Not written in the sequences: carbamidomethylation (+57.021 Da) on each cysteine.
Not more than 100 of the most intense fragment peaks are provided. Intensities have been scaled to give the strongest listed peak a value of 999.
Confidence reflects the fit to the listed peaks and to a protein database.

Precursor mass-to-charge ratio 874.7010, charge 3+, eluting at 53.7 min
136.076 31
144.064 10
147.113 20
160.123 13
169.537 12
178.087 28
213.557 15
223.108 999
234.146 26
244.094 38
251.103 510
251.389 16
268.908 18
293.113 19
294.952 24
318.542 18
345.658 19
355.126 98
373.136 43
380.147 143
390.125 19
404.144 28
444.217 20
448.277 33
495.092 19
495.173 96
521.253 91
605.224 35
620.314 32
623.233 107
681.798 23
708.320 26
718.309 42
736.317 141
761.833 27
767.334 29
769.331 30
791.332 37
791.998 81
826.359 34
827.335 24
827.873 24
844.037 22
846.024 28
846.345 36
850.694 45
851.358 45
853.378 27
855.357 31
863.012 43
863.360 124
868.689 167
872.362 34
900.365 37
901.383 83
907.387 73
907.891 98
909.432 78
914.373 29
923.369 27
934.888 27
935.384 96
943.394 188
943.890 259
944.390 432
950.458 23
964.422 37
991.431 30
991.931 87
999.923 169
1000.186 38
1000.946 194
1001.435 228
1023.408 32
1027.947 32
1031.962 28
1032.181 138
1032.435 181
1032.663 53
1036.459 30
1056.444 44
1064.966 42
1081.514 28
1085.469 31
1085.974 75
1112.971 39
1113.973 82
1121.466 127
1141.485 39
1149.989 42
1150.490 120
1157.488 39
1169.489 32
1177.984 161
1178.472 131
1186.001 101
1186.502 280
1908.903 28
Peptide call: SYEDQLSMMSDHLCSM[+15.9949]NETLSK
Confidence in the match: possible, 45%
Also possible: SYEDQLSMM[+15.9949]SDHLCSMNETLSK (unlikely, 30%); SYEDQLSM[+15.9949]MSDHLCSMNETLSK (unlikely, 25%)
Positional isomers that this scan does not fully resolve.
Organism: Homo sapiens
Labelled peaks (first sequence): imm Y 136.076; y1 147.113; a2 223.108; y2 234.146; int DQ 244.094; b2 251.103; int YE 293.113; int EDQ-H2O 355.126; int EDQ 373.136; b3 380.147; y4 448.277; b4 495.173; b5-H2O 605.224; b5 623.233; a6 708.320; b6-H2O 718.309; b6 736.317; b13++ 769.331; y20+++ 791.332; precursor-H2O+++ 868.689; y16-H2O++ 934.888; y16-NH3++ 935.384; y16++ 943.890; y16++ 13C 944.390; y17-H2O++ 991.431; y17-NH3++ 991.931; y9 1085.469; y19-H2O++ 1112.971; y20-NH3++ 1177.984; y20++ 1186.502

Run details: Sample species: Homo sapiens. For digestion, trypsin was used. These are HCD spectra.